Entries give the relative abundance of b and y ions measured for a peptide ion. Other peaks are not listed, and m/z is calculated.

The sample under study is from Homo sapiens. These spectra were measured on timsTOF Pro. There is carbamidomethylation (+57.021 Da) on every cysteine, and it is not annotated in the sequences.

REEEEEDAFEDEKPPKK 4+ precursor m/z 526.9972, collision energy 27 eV
* 275.208 = 61% "y2"
* 286.151 = 54% "b2"
* 415.194 = 48% "b3"
* 469.313 = 55% "y4"
* 544.236 = 12% "b4"
* 559.298 = 87% "y9++"
* 594.817 = 70% "y10++"
* 597.408 = 14% "y5"
* 652.330 = 100% "y11++"
* 673.279 = 60% "b5"
* 726.451 = 14% "y6"
* 970.520 = 30% "y8"
* 1117.589 = 13% "y9"

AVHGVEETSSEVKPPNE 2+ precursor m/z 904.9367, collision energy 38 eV
* 308.172 = 100% "b3"
* 359.156 = 7% "y3"
* 456.209 = 56% "y4"
* 584.304 = 56% "y5"
* 593.304 = 44% "b6"
* 823.394 = 24% "b8"
* 899.447 = 47% "y8"
* 1353.664 = 48% "b13"

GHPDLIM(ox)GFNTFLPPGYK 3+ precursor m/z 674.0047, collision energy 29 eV
* 281.155 = 42% "y5++"
* 367.198 = 27% "y3"
* 390.689 = 24% "b7++"
* 407.167 = 14% "b4"
* 419.200 = 29% "b8++"
* 461.755 = 29% "y8++"
* 464.250 = 41% "y4"
* 492.734 = 35% "b9++"
* 520.251 = 28% "b5"
* 549.755 = 27% "b10++"
* 561.303 = 100% "y5"
* 600.279 = 36% "b11++"
* 633.336 = 15% "b6"
* 674.387 = 24% "y6"
* 730.356 = 27% "b13++"
* 780.371 = 32% "b7"
* 807.423 = 26% "y14++"
* 821.456 = 19% "y7"
* 837.392 = 28% "b8"
* 922.503 = 18% "y8"
* 984.461 = 16% "b9"
* 1036.546 = 22% "y9"
* 1098.504 = 12% "b10"
* 1346.620 = 17% "b12"

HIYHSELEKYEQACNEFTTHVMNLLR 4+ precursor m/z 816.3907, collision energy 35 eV
* 492.276 = 85% "y8++"
* 569.288 = 83% "b9++"
* 616.334 = 100% "y10++"
* 646.370 = 24% "y5"
* 745.439 = 40% "y6"
* 817.893 = 98% "y13++"
* 882.498 = 57% "y7"
* 983.545 = 22% "y8"
* 1009.474 = 52% "b8"

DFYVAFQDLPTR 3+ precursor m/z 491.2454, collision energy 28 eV
* 263.103 = 88% "b2"
* 373.219 = 77% "y3"
* 426.166 = 74% "b3"
* 486.303 = 38% "y4"
* 601.330 = 73% "y5"
* 729.389 = 35% "y6"
* 947.495 = 100% "y8"

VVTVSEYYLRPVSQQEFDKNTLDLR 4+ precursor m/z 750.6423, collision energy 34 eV
* 199.144 = 68% "b2"
* 288.203 = 68% "y2"
* 300.192 = 7% "b3"
* 399.260 = 41% "b4"
* 403.230 = 52% "y3"
* 430.253 = 100% "y7++"
* 486.292 = 36% "b5"
* 516.314 = 55% "y4"
* 561.301 = 77% "y9++"
* 617.362 = 63% "y5"
* 689.852 = 59% "y11++"
* 731.405 = 38% "y6"
* 753.881 = 38% "y12++"
* 797.397 = 61% "y13++"
* 859.500 = 86% "y7"
* 1030.050 = 31% "y17++"
* 1121.595 = 17% "y9"
* 1250.638 = 47% "y10"
* 1301.151 = 88% "y21++"
* 1350.685 = 44% "y22++"

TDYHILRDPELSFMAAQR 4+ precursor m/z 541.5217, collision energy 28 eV
* 374.215 = 38% "y3"
* 445.252 = 50% "y4"
* 517.204 = 83% "b4"
* 576.292 = 53% "y5"
* 630.288 = 33% "b5"
* 677.344 = 100% "b11++"
* 723.361 = 42% "y6"

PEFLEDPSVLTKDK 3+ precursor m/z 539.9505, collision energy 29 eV
* 227.103 = 46% "b2"
* 262.140 = 75% "y2"
* 374.171 = 36% "b3"
* 390.235 = 42% "y3"
* 444.263 = 100% "y8++"
* 487.255 = 76% "b4"
* 491.282 = 82% "y4"
* 501.777 = 78% "y9++"
* 566.298 = 46% "y10++"
* 604.366 = 49% "y5"
* 616.298 = 81% "b5"
* 703.435 = 41% "y6"
* 731.325 = 79% "b6"
* 790.467 = 38% "y7"
* 828.377 = 61% "b7"
* 887.520 = 39% "y8"
* 915.409 = 86% "b8"
* 1131.589 = 30% "y10"

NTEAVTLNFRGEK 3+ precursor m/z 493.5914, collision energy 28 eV
* 345.140 = 18% "b3"
* 375.698 = 60% "y6++"
* 416.178 = 53% "b4"
* 432.240 = 62% "y7++"
* 482.764 = 100% "y8++"
* 489.278 = 40% "y4"
* 532.298 = 50% "y9++"
* 567.817 = 86% "y10++"
* 602.309 = 58% "b11++"
* 632.338 = 76% "y11++"
* 636.346 = 96% "y5"
* 750.389 = 58% "y6"
* 863.473 = 47% "y7"
* 964.521 = 45% "y8"
* 1063.589 = 22% "y9"

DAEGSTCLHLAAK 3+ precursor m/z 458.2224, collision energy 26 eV
* 289.187 = 100% "y3"
* 402.271 = 47% "y4"
* 406.726 = 53% "y7++"
* 457.250 = 98% "y8++"
* 500.766 = 88% "y9++"
* 529.277 = 72% "y10++"
* 539.330 = 68% "y5"
* 593.798 = 73% "y11++"
* 652.414 = 70% "y6"
* 812.445 = 68% "y7"
* 913.492 = 65% "y8"